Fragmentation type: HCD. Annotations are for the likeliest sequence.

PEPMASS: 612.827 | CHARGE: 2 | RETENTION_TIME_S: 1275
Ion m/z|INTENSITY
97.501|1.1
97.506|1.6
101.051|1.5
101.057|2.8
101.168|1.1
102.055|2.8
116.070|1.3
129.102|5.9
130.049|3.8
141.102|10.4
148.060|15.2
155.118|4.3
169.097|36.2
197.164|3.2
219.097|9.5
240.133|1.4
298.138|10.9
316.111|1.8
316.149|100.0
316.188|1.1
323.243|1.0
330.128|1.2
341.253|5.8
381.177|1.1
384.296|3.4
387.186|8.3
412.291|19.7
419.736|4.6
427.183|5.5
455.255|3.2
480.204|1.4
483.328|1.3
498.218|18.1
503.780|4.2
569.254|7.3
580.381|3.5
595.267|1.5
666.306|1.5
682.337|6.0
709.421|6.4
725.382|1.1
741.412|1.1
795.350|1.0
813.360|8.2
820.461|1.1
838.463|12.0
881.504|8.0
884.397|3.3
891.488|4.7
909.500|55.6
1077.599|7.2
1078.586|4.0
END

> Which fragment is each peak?
102.055 -> E immonium | 130.049 -> y1-H2O | 141.102 -> int(AP-CO) | 148.060 -> y1 | 169.097 -> int(AP) | 219.097 -> y2 | 240.133 -> int(APA) | 298.138 -> y3-H2O | 316.149 -> y3 | 323.243 -> b3-H2O | 330.128 -> int(AEE) | 341.253 -> b3 | 384.296 -> a4 | 387.186 -> y4 | 412.291 -> b4 | 419.736 -> b8 2+ | 427.183 -> int(PAEE) | 455.255 -> b9 2+ | 498.218 -> y5-H2O | 503.780 -> b10 2+ | 580.381 -> b6 | 595.267 -> int(PAEEAP) | 709.421 -> b7 | 795.350 -> y8-H2O | 813.360 -> y8 | 820.461 -> b8-H2O | 838.463 -> b8 | 881.504 -> a9 | 884.397 -> y9 | 891.488 -> b9-H2O | 909.500 -> b9 | 1077.599 -> b11

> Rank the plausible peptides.
KVLAPAEEAPAE [confident]